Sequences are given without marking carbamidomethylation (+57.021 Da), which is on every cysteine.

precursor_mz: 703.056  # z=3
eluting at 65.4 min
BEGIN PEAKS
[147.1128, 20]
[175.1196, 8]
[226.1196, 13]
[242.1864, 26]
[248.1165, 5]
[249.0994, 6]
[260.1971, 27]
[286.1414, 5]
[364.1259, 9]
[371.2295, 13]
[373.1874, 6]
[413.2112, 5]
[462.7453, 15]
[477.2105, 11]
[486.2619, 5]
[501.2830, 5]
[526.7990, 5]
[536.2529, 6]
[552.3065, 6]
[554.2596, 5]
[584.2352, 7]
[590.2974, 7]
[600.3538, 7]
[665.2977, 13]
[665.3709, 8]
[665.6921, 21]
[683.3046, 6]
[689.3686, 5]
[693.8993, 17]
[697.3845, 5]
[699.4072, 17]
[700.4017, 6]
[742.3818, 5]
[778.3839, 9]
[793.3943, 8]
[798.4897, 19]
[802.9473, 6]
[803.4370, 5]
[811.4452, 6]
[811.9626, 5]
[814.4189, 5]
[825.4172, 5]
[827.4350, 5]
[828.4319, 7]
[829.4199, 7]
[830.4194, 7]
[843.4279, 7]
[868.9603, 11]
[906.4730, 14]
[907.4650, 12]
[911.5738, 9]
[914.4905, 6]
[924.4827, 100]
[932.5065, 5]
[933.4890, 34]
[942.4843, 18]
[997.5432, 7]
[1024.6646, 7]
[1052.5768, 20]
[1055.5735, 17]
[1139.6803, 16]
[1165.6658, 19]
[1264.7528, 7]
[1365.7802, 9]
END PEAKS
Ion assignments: y1 +K 147.1128; y2 +I 260.1971; y4 +YE 552.3065; y6 +QF 827.4350; y7 +P 924.4827; y7²⁺ 462.7453; y8 +K 1052.5768; y8²⁺ 526.7990; y9 +L 1165.6658; y10 +V 1264.7528; y11 +T 1365.7802; y13²⁺ +QQ 811.4452; y14²⁺ +D 868.9603; y15²⁺ +E 933.4890; y16²⁺ +K 997.5432; b2 +LK 242.1864; b3 +E 371.2295; b4 +D 486.2619; b6 +QQ 742.3818; b7 +T 843.4279; b8 +V 942.4843; b9 +L 1055.5735; y7-H2O 906.4730; y7-NH3 907.4650; y13-NH3²⁺ 802.9473; b7-H2O 825.4172; b7-H2O²⁺ 413.2112; a8 914.4905; p-NH3³⁺ 697.3845; int. PQ 226.1196; int. PQF 373.1874; int. KPQF 501.2830; int. PQFY 536.2529; int. PQFYE 665.2977; int. PQFYEI 778.3839
Leading candidate: LKEDQQTVLKPQFYEIK
Match probability: 99%
Also possible: -
PTMs: none | Calculated monoisotopic mass: 2106.1361 Da | Bond coverage: 13 of 16 | Organism: Homo sapiens | Neutral mass: 2106.146 Da | Order not shown by the fragments: Q12-F13, Y14-E15

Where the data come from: Source organism: Homo sapiens. Conditions of this sample: material: anti-Flag immunoprecipitate from whole-cell lysate; extract: Flag affinity pull-down, SDS-PAGE gel bands. The protease used was trypsin. Instrument: Q Exactive HF, HCD.